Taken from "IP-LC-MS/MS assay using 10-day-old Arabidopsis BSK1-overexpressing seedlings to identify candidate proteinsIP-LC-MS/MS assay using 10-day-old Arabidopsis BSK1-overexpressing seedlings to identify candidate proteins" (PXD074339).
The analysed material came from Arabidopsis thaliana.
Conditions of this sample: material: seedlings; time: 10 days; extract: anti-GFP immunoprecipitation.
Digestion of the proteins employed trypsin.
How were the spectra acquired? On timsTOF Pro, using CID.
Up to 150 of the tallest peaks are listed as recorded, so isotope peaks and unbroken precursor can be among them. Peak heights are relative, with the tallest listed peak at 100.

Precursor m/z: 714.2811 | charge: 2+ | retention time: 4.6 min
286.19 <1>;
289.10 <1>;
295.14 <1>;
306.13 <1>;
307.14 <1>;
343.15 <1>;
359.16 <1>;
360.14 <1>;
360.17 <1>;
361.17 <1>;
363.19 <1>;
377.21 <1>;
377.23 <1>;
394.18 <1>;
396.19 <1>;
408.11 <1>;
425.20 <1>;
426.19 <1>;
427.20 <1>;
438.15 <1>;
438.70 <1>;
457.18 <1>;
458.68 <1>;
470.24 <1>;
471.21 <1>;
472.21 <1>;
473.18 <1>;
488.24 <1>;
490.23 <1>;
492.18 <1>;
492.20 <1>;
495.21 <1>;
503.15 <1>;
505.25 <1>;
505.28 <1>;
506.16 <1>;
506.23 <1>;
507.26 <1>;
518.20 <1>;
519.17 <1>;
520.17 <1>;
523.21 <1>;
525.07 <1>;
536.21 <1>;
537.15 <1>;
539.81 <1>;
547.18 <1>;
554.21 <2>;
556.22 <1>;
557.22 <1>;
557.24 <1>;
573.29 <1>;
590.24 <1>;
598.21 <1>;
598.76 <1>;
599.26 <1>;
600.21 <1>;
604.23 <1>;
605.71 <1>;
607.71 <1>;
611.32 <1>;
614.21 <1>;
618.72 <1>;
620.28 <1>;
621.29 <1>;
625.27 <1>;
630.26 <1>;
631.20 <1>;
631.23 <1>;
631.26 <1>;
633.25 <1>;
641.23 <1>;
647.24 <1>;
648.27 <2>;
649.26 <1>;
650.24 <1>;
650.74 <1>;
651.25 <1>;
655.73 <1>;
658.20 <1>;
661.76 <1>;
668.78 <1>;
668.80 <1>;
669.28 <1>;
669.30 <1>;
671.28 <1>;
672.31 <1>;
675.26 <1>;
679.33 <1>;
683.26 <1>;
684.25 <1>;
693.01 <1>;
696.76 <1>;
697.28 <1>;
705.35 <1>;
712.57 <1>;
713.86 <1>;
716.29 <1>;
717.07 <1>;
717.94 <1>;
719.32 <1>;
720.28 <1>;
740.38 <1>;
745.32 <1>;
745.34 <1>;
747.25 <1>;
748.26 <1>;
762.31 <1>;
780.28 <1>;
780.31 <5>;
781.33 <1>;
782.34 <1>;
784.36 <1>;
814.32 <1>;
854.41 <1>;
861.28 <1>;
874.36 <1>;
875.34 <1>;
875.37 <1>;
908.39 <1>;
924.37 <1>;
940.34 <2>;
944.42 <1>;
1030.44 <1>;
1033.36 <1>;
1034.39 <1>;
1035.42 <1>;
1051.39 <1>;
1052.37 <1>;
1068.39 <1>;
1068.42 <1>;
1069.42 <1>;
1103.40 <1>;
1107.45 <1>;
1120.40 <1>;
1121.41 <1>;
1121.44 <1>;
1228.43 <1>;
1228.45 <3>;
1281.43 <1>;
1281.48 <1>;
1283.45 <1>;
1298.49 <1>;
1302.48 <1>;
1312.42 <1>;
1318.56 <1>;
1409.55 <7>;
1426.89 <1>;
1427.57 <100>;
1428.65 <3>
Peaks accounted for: y3 +SC(cam)K = 394.18, y4 +C(cam) = 554.21, y5 +E = 683.26, y6 +P = 780.31, y7 +C(cam) = 940.34, y8 +Q = 1068.39, y9 +C(cam) = 1228.45, y10^2+ +A = 650.24, b3 +KAC(cam) = 360.17, b5 +QC(cam) = 648.27, b6 +P = 745.32, b7 +E = 874.36, b8 +C(cam) = 1034.39, b9 +S = 1121.44, b10 +C(cam) = 1281.48, b10^2+ = 641.23, y4-H2O = 536.21, y6-H2O = 762.31, y8-NH3 = 1051.39, y9-H2O^2+ = 605.71, b3-NH3 = 343.15, b4-NH3 = 471.21, b5-H2O = 630.26, b5-NH3 = 631.23, b9-H2O = 1103.40, a5 = 620.28, precursor = 1427.57, b4-NH3 iso1 = 472.21, b5-H2O iso1 = 631.26, y10^2+ iso1 = 650.74, y10^2+ iso2 = 651.25, b7 iso1 = 875.37
Top candidate: KAC(cam)QC(cam)PEC(cam)SC(cam)K (0.90)
Mods: carbamidomethylation on C3, carbamidomethylation on C5, carbamidomethylation on C8 and carbamidomethylation on C10
Calculated mass: 1426.5462 Da
Mass error: +1.0 ppm
Matched intensity: 71%
Observed mass: 1426.548 Da